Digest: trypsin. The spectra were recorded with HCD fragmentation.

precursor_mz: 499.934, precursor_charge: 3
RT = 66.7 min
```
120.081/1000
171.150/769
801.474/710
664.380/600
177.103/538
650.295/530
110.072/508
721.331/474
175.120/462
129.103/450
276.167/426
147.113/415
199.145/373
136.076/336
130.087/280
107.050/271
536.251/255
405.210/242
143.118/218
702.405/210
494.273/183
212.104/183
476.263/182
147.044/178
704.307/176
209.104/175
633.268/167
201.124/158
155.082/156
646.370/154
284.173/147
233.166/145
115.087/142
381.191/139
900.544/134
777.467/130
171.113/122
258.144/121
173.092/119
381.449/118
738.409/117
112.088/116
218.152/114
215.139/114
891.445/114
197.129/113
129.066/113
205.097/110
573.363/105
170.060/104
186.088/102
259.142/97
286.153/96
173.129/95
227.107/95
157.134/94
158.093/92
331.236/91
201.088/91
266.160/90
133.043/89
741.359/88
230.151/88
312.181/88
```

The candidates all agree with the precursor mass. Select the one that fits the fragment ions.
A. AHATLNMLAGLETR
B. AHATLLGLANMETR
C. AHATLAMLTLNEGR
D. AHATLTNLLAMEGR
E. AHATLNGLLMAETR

The peptide is AHATLLGLANMETR (B). Compare the matched b and y ions: 6 for A, 12 for B, 4 for C, 4 for D and 6 for E.

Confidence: confident
Labelled peaks: 110.072 immonium H, 112.088 immonium R-NH3, 158.093 y1-NH3, 175.120 y1, 209.104 b2, 259.142 y2-NH3, 276.167 y2, 381.191 b4, 405.210 y3, 476.263 b5-H2O, 494.273 b5, 536.251 y4, 633.268 y5-NH3, 646.370 b7-H2O, 650.295 y5, 664.380 b7, 704.307 y6-NH3, 721.331 y6, 777.467 b8, 891.445 y8
Likely co-fragmented peptide: VVVEELLAK/2 at m/z 500.31, with 147.113 y1, 199.145 b2, 218.152 y2, 331.236 y3, 573.363 y5, 702.405 y6, 801.474 y7, 900.544 y8